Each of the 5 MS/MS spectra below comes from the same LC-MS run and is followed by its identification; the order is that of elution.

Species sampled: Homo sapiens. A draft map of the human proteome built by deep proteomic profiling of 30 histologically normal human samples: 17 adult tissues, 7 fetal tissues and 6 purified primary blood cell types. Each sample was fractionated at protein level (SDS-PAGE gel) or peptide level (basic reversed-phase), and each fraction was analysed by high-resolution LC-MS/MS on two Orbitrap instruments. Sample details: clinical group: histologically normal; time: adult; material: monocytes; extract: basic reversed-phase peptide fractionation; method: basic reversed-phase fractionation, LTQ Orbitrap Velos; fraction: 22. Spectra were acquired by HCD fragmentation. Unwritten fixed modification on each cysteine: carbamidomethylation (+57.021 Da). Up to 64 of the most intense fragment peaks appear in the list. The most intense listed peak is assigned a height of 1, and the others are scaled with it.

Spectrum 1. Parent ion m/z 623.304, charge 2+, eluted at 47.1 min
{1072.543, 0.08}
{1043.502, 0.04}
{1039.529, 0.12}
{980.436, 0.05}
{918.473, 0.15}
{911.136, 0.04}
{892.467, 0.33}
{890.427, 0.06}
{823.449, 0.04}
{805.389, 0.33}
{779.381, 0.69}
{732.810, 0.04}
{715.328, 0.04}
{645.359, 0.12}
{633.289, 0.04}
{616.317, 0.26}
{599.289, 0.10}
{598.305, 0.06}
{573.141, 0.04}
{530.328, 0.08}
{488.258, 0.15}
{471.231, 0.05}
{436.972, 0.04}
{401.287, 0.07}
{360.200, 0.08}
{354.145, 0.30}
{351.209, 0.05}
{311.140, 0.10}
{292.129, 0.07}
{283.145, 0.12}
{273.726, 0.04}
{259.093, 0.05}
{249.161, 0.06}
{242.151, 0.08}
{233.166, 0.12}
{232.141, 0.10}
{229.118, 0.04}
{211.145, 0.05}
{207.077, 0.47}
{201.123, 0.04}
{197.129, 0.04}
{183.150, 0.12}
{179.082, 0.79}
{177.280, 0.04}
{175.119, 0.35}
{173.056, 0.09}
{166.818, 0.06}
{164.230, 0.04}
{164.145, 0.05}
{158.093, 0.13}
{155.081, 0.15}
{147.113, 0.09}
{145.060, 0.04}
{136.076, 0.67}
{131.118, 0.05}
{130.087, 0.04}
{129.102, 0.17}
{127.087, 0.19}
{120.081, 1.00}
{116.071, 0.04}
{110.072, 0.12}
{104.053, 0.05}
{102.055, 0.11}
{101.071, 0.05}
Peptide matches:
#1 [+43.0058]-YFLYQQQGR (99%)
Interpreted peaks:
- y1, 175.12
- y2, 232.14
- y3, 360.20
- y4, 488.26
- y5, 616.32
- y6, 779.38
- y7, 892.47
- y8, 1039.53
- b1, 207.08
- b2, 354.15
- y1-NH3, 158.09
- y4-NH3, 471.23
- y5-NH3, 599.29
- a1, 179.08
- int(YQ), 292.13
- Q immonium, 101.07
- F immonium, 120.08
- Y immonium, 136.08

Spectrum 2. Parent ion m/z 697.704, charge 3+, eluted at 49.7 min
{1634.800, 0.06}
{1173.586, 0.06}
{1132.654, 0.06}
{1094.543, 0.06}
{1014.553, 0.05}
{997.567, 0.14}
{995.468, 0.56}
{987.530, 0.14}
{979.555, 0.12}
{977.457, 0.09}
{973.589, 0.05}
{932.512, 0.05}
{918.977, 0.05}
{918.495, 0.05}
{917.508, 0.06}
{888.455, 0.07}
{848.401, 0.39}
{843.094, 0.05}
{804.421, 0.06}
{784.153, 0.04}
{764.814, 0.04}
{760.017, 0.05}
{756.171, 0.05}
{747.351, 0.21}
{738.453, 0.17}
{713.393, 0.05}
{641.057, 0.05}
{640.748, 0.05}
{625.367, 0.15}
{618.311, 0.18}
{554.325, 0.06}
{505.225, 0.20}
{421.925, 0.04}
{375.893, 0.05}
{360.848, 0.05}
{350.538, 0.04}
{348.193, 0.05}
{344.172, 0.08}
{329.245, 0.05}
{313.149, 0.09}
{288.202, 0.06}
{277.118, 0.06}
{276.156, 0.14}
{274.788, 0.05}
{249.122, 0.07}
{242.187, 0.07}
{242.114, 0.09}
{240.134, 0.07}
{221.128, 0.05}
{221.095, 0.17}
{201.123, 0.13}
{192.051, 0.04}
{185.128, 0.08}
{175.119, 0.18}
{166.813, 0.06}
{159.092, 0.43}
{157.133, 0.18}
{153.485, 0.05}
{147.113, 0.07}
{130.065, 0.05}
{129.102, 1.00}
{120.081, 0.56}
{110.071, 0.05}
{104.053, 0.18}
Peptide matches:
#1 ALKPSQITGTVFTELNDEK (99%)
Interpreted peaks:
- y1, 147.11
- y2, 276.16
- y4, 505.23
- y5, 618.31
- y6, 747.35
- y7, 848.40
- y8, 995.47
- y9, 1094.54
- b2, 185.13
- b6, 625.37
- b7, 738.45
- b10, 997.57
- y1-H2O, 129.10
- y8-H2O, 977.46
- b10-H2O, 979.56
- a2, 157.13
- int(TV), 201.12
- int(FT-CO), 221.13
- int(LK), 242.19
- int(FT), 249.12
- int(PSQ), 313.15
- int(TVF), 348.19
- F immonium, 120.08

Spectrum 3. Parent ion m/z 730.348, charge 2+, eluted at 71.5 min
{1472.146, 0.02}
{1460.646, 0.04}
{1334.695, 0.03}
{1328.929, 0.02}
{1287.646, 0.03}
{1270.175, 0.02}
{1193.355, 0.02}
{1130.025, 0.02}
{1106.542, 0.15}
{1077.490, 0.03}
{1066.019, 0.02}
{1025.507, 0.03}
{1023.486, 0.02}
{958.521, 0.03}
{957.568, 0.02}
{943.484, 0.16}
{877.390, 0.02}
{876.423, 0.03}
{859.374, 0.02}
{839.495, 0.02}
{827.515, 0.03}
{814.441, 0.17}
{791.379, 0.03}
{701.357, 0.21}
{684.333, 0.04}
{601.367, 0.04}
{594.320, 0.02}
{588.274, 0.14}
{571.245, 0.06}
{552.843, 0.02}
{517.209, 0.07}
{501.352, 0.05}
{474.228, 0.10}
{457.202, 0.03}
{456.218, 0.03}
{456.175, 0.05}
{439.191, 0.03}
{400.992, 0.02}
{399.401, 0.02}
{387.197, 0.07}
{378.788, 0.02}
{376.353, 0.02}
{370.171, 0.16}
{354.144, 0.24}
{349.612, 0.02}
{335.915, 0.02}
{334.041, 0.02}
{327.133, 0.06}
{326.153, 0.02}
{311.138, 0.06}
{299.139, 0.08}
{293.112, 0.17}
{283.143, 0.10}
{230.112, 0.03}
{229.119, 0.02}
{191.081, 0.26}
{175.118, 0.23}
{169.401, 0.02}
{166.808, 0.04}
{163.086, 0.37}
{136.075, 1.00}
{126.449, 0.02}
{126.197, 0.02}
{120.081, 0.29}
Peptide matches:
#1 [+43.0058]-FYYEILNSPDR (99%)
Interpreted peaks:
- y1, 175.12
- y3, 387.20
- y4, 474.23
- y5, 588.27
- y6, 701.36
- y7, 814.44
- y8, 943.48
- y9, 1106.54
- b1, 191.08
- b2, 354.14
- b3, 517.21
- y3-NH3, 370.17
- y4-H2O, 456.22
- y4-NH3, 457.20
- y5-NH3, 571.25
- y6-NH3, 684.33
- a1, 163.09
- a2, 326.15
- int(YE), 293.11
- int(YY-CO), 299.14
- int(YY), 327.13
- int(YYE), 456.18
- F immonium, 120.08
- Y immonium, 136.08

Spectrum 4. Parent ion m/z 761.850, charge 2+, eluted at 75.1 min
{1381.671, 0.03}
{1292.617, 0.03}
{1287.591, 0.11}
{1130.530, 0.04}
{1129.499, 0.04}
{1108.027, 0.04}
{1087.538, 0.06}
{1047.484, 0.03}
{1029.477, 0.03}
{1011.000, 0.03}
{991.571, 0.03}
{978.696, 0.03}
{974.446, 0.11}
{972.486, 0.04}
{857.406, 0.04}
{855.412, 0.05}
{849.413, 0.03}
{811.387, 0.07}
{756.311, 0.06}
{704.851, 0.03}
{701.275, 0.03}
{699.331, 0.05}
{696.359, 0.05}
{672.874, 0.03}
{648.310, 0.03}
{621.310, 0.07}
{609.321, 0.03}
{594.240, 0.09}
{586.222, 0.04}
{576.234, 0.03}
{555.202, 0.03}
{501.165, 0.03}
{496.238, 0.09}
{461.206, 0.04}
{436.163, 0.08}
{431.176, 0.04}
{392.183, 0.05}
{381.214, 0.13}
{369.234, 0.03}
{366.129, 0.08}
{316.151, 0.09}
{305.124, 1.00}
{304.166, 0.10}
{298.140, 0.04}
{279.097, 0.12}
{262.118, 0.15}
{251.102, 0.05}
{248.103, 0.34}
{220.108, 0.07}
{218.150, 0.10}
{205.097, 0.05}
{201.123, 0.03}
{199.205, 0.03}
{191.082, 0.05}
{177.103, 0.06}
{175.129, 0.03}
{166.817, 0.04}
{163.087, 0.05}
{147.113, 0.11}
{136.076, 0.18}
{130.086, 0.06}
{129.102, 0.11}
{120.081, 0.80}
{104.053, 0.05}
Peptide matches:
#1 [+43.0058]-GFGMIYDSLDYAK (99%)
Interpreted peaks:
- y1, 147.11
- y2, 218.15
- y3, 381.21
- y4, 496.24
- y5, 609.32
- y6, 696.36
- y7, 811.39
- y8, 974.45
- y9, 1087.54
- b2, 248.10
- b3, 305.12
- b4, 436.16
- y1-H2O, 129.10
- y1-NH3, 130.09
- y2-NH3, 201.12
- a2, 220.11
- int(FG-CO), 177.10
- int(FG), 205.10
- int(YD-CO), 251.10
- int(YD), 279.10
- int(DSL-H2O), 298.14
- int(DSL), 316.15
- int(YDS), 366.13
- int(IYD), 392.18
- int(DSLD), 431.18
- M immonium, 104.05
- F immonium, 120.08
- Y immonium, 136.08

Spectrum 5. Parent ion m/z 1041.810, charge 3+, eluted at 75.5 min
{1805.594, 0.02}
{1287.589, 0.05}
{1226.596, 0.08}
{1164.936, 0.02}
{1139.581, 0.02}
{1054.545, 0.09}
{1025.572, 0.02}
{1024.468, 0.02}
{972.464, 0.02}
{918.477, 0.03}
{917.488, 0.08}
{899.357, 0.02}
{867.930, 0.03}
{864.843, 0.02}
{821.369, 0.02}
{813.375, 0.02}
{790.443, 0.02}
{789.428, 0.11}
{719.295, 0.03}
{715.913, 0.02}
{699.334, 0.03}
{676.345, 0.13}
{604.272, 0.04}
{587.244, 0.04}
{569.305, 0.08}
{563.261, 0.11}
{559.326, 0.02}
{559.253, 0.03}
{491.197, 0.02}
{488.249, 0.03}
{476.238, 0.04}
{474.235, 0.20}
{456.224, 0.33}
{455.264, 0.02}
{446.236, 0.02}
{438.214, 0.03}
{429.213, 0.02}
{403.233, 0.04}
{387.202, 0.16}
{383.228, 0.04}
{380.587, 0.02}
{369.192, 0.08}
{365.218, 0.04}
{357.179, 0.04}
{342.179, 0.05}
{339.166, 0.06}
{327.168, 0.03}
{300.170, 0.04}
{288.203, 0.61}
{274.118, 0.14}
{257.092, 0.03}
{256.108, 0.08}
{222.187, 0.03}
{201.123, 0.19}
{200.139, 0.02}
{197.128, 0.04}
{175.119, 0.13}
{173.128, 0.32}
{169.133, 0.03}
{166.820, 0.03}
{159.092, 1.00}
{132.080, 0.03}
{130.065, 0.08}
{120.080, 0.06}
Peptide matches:
#1 SLWSIGDFGNLDSDGGFEGDHQLLCDIR (90%)
Interpreted peaks:
- y1, 175.12
- y2, 288.20
- y3, 403.23
- y4, 563.26
- y5, 676.35
- y6, 789.43
- y7, 917.49
- y8, 1054.55
- y10, 1226.60
- b2, 201.12
- b3, 387.20
- b4, 474.24
- b3-H2O, 369.19
- b4-H2O, 456.22
- b5-H2O, 569.31
- b12-H2O, 1287.59
- a2, 173.13
- a4, 446.24
- int(WS-H2O), 256.11
- int(WS), 274.12
- int(LW), 300.17
- F immonium, 120.08
- W immonium, 159.09